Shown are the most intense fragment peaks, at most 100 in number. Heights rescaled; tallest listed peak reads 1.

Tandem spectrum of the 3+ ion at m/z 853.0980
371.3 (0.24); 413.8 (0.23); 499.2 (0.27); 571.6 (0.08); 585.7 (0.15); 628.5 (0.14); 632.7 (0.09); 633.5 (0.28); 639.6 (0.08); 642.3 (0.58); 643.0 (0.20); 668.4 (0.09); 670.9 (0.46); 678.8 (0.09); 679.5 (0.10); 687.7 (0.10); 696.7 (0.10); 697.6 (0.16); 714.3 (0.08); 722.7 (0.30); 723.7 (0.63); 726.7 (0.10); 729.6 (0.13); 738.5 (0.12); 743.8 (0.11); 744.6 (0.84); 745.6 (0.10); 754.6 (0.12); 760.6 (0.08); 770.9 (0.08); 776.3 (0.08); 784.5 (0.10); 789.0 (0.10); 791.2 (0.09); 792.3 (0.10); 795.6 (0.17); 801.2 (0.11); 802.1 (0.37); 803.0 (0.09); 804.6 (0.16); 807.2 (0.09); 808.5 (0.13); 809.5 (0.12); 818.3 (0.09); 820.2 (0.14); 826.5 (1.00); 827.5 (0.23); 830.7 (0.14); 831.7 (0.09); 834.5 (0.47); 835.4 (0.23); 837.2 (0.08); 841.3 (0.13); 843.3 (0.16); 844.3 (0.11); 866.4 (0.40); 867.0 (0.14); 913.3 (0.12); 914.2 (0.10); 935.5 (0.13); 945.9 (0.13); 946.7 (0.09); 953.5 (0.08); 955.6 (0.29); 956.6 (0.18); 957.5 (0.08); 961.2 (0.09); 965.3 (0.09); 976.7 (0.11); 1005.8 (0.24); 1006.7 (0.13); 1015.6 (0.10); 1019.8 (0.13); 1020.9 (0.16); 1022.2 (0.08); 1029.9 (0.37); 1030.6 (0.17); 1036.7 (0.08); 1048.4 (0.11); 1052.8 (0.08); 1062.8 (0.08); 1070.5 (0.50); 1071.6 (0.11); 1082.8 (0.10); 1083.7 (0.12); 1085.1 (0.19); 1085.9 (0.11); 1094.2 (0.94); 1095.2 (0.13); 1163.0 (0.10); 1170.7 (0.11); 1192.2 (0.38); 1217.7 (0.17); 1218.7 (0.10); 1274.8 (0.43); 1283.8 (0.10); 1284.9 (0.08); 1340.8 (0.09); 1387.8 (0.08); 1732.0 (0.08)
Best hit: VLRPPGGGSN(deam)FSLGFDEPTEQPVR (likely, 75%); or another sequence or form (long shot, 25%)
Observed mass: 2556.272 Da
Ion assignments: 371.3 -> y3, 499.2 -> y4, 628.5 -> y5, 642.3 -> b13(2+), 670.9 -> b14(2+), 729.6 -> y6, 744.6 -> b15(2+), 802.1 -> b16(2+), 808.5 -> y7-H2O, 826.5 -> y7, 827.5 -> y7 isotope, 866.4 -> b17(2+), 955.6 -> y8, 956.6 -> y8 isotope, 1029.9 -> b20(2+), 1070.5 -> y9, 1071.6 -> y9 isotope, 1083.7 -> b11, 1094.2 -> b21(2+), 1170.7 -> b12, 1192.2 -> b23(2+), 1217.7 -> y10, 1218.7 -> y10 isotope, 1274.8 -> y11, 1283.8 -> b13, 1284.9 -> b13 isotope, 1340.8 -> b14, 1387.8 -> y12, 1732.0 -> b17

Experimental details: Material from Homo sapiens was analysed. Sample conditions: strain: HEK293T; material: cells, streptavidin pull-down of biotinylated proteins; treatment: biotin; dose: 50 µM biotin; time: 18 h biotin labelling; medium: DMEM with 10% fetal bovine serum. Protease: trypsin. Instrument: LTQ Orbitrap Velos; fragmentation: CID. Fragment m/z values are accurate only to about 0.5.